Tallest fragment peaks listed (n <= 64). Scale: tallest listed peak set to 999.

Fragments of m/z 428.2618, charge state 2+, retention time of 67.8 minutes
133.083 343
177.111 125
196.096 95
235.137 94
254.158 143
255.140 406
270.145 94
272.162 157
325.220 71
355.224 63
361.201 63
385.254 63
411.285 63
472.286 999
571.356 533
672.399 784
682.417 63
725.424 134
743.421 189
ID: QRVSIPR
Est. probability: 98%
Modifications: none | Molecular formula: C36H66N14O10 | Precursor mass error: +0.5 ppm | Share of listed intensity explained: 37% | Bonds covered: 3 of 6 | Order taken from the database: Q1-R2, I5-R7
Labelled peaks: y6-H2O^2+ 355.224; y3 385.254; y4 472.286; y5 571.356

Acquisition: Proteolytic enzyme: trypsin.